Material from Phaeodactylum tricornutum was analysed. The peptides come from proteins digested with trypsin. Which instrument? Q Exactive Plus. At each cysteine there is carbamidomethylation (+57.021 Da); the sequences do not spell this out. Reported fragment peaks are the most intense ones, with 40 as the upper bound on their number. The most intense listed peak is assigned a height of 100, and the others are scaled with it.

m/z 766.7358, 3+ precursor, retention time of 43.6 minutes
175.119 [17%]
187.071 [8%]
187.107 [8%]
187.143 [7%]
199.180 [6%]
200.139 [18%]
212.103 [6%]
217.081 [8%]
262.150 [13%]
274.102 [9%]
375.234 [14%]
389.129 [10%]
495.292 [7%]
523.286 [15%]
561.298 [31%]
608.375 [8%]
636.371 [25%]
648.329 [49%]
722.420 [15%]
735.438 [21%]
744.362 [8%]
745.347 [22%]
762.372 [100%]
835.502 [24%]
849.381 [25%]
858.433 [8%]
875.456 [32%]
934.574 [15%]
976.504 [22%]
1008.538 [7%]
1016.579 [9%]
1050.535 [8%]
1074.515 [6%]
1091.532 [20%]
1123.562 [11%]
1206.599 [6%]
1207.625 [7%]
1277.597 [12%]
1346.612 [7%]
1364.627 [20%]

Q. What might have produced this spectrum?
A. AKPPTGGLIVSGEDTLNSGEISR (prob. 99%)

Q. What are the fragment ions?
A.
| m/z | ion |
|---|---|
| 762.372 | y7 |
| 648.329 | y6 |
| 875.456 | y8 |
| 561.298 | y5 |
| 835.502 | b9 |
| 976.504 | y9 |
| 745.347 | y7-NH3 |
| 1091.532 | y10 |
| 1364.627 | y13 |
| 200.139 | b2 |
| 175.119 | y1 |
| 722.420 | b8 |
| 934.574 | b10 |
| 523.286 | int. PPTGGL |
| 375.234 | y3 |
| 262.150 | y2 |
| 1277.597 | y12 |
| 389.129 | int. SGED |
| 274.102 | int. SGE |
| 187.107 | int. VS |
| 858.433 | y8-NH3 |
| 744.362 | y7-H2O |
| 217.081 | int. DT |
| 187.071 | int. GE |
| 1346.612 | y13-H2O |
| 495.292 | b5 |

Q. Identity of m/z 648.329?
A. For m/z 648.329, the assignment is y6: the last 6 residues (SGEISR), charge 1+.

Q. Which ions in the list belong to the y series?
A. y1, y2, y3, y5, y6, y7, y8, y9, y10, y12 and y13.

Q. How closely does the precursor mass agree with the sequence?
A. Since the calculated m/z is 766.7360, the error works out to -0.3 ppm.

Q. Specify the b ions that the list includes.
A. b2, b5, b8, b9 and b10.